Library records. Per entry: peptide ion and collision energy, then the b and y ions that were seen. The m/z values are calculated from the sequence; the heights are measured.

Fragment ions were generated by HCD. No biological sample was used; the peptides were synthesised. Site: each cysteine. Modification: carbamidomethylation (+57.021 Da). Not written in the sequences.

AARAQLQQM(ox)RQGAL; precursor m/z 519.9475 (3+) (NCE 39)
mz: 867.480, h: 8, label: b8
mz: 819.414, h: 13, label: y7
mz: 739.421, h: 21, label: b7
mz: 713.870, h: 5, label: b13 2+
mz: 691.356, h: 17, label: y6
mz: 678.352, h: 17, label: b12 2+
mz: 611.362, h: 41, label: b6
mz: 585.812, h: 5, label: b10 2+
mz: 544.320, h: 16, label: y5
mz: 498.278, h: 100, label: b5
mz: 434.243, h: 2, label: b8 2+
mz: 410.211, h: 7, label: y7 2+
mz: 370.220, h: 15, label: b4
mz: 306.185, h: 7, label: b6 2+
mz: 299.183, h: 13, label: b3
mz: 249.643, h: 12, label: b5 2+
mz: 203.139, h: 9, label: y2
mz: 143.081, h: 6, label: b2
mz: 132.102, h: 51, label: y1

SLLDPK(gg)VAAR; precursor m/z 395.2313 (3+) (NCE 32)
mz: 870.479, h: 3, label: y7
mz: 755.452, h: 31, label: y6
mz: 658.399, h: 16, label: y5
mz: 435.743, h: 3, label: y7 2+
mz: 429.234, h: 3, label: b4
mz: 416.262, h: 44, label: y4
mz: 378.230, h: 100, label: y6 2+
mz: 329.703, h: 1, label: y5 2+
mz: 317.193, h: 27, label: y3
mz: 314.207, h: 3, label: b3
mz: 246.156, h: 6, label: y2
mz: 201.123, h: 32, label: b2
mz: 175.119, h: 11, label: y1

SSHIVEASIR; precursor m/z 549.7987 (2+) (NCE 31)
mz: 924.526, h: 3, label: y8
mz: 811.394, h: 1, label: b8
mz: 787.467, h: 60, label: y7
mz: 674.383, h: 100, label: y6
mz: 653.325, h: 3, label: b6
mz: 575.315, h: 29, label: y5
mz: 524.283, h: 7, label: b5
mz: 506.283, h: 9, label: y9 2+
mz: 462.767, h: 58, label: y8 2+
mz: 446.272, h: 14, label: y4
mz: 425.214, h: 22, label: b4
mz: 375.235, h: 3, label: y3
mz: 312.130, h: 56, label: b3
mz: 175.119, h: 10, label: y1